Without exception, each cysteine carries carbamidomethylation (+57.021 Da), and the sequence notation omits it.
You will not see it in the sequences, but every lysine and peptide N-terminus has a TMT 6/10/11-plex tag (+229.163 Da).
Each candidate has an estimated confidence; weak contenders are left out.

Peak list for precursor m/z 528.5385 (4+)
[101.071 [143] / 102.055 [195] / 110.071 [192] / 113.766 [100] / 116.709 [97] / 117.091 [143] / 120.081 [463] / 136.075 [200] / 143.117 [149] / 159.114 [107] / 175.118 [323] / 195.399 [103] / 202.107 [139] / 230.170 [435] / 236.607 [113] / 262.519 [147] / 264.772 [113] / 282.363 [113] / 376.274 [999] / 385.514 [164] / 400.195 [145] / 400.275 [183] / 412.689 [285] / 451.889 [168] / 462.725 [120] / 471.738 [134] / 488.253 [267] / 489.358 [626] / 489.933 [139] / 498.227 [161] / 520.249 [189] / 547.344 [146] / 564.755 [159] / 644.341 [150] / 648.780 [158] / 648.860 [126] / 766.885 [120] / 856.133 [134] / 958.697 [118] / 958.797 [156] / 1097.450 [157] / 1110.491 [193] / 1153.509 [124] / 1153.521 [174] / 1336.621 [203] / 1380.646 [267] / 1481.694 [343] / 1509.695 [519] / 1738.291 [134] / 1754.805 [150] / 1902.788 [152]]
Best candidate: EEVGATVEAVQELIK, carrying a calcium ion in place of two protons (+37.947 Da) at an undetermined site, fairly high
Protein match: Spectrin beta chain (NEMVEDRAFT_v1g165235, A7S1C0)
Protein positions: 1175-1189
Taxon: Nematostella vectensis
Precursor neutral mass: 2110.125 Da
Peak annotations: Q immonium = 101.071 | E immonium = 102.055 | tag ion = 230.170 | y1 = 376.274 | b2 = 488.253 | y2 = 489.358 | b4 = 644.341 | b9 = 1153.521 | b11 = 1380.646 | a12 = 1481.694 | b12 = 1509.695

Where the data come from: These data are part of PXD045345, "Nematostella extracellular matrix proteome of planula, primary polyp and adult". The biological source of the sample is Nematostella vectensis. Conditions of this sample: material: decellularized mesoglea (extracellular matrix). Proteolysis: trypsin. The spectra were recorded on Q Exactive.